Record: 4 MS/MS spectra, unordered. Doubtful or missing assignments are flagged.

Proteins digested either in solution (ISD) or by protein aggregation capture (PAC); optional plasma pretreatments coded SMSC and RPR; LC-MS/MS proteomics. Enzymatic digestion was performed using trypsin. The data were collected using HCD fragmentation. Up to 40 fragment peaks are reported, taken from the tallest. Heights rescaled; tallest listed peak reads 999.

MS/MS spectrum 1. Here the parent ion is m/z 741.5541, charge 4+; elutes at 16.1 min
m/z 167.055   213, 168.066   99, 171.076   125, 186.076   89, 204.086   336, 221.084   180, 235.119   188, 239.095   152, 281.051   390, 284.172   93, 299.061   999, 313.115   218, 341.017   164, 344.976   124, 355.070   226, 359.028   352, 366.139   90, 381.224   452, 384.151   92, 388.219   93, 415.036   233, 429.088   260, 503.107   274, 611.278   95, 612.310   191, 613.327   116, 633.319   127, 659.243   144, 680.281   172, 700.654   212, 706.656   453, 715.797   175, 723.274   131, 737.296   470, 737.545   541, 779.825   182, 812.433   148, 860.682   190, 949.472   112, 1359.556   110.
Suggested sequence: T(-h2o)DNAGDQHGGGGGGGGGAGAAGGGGGGENYDDPHK, speculative, 20%; or TD(-h2o)NAGDQHGGGGGGGGGAGAAGGGGGGENYDDPHK, speculative, 20%
The peaks do not settle the modification site.
Identified fragments under the best match: {"parent-NH3(4+)+i": 737.545, "parent-NH3(4+)": 737.296, "y3": 381.224, "b3": 313.115, "y31(3+)": 860.682, "y17(2+)": 779.825, "y15(2+)": 715.797, "y14(2+)": 680.281, "b17-NH3(2+)": 659.243, "b19-NH3(2+)": 723.274, "a2": 171.076, "y14": 1359.556, "y5": 611.278, "y2": 284.172, "b4": 384.151, "b4-H2O": 366.139}

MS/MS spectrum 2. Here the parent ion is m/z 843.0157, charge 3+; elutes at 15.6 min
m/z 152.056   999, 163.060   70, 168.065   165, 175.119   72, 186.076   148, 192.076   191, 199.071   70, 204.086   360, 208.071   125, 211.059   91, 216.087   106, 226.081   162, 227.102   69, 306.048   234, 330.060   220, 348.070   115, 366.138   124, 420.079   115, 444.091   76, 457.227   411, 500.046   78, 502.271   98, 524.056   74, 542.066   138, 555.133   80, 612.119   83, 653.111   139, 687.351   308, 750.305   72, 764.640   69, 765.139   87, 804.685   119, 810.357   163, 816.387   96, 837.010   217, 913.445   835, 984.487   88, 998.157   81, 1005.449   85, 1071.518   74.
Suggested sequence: QNSES(ph)GEKNEGSESAPEGQAQQR, speculative, 30%; or QNS(ph)ESGEKNEGSESAPEGQAQQR, speculative, 30%; or QNSESGEKNEGS(ph)ESAPEGQAQQR, speculative, 25%
The peaks do not settle the modification site.
Identified fragments under the best match: {"y8": 913.445, "y8(2+)": 457.227, "y6": 687.351, "parent-H2O(3+)": 837.010, "parent-H3PO4(3+)": 810.357, "b2-NH3": 226.081, "y4": 502.271, "y7": 816.387, "y9": 984.487, "y10": 1071.518, "y1": 175.119}

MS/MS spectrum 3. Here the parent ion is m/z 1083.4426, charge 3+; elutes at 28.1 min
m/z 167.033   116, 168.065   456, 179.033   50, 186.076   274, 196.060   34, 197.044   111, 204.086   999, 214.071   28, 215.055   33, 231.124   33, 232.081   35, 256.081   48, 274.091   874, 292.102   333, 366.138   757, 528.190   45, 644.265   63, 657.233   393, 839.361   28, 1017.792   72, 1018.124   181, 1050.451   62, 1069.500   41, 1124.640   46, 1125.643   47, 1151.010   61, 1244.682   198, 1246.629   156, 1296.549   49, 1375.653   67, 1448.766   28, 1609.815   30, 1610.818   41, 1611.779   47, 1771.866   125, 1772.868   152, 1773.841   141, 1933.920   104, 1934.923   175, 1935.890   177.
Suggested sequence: no peptide assigned

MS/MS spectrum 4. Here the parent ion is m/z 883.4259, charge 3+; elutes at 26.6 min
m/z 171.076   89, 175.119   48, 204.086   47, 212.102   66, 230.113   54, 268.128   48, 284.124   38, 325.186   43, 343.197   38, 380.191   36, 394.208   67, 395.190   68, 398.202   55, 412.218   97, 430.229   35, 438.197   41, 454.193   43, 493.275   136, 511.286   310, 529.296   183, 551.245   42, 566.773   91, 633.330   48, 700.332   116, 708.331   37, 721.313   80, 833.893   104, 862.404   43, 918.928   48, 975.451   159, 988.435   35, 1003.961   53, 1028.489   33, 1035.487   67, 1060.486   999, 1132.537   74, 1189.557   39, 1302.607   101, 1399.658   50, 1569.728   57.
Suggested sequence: QTISVP(ox)GP(ox)P(ox)GPP(ox)GPP(ox)GPP(ox)GTMGASSGVR, tentative, 60%; or QTISVP(ox)GP(ox)P(ox)GPP(ox)GPP(ox)GPPGTM(ox)GASSGVR, speculative, 10%
The peaks do not settle the modification site.
Identified fragments under the best match: {"y23(2+)": 1060.486, "b5-H2O": 511.286, "b5": 529.296, "y21(2+)": 975.451, "y15(2+)": 700.332, "y18(2+)": 833.893, "y14": 1302.607, "b4-H2O": 412.218, "y12(2+)": 566.773, "internal P(ox)G": 171.076, "y12": 1132.537, "y11": 1035.487, "b2-H2O": 212.102, "y17": 1569.728, "b2": 230.113, "y22(2+)": 1003.961, "y15": 1399.658, "y20(2+)": 918.928, "y7": 633.330, "internal P(ox)GP": 268.128, "y1": 175.119, "internal P(ox)GP(ox)P(ox)G": 454.193, "b3-H2O": 325.186, "y19(2+)": 862.404, "internal P(ox)GP(ox)P(ox)GP": 551.245, "internal P(ox)GPP(ox)G": 438.197, "y13": 1189.557, "b3": 343.197, "internal P(ox)GP(ox)": 284.124, "b4": 430.229}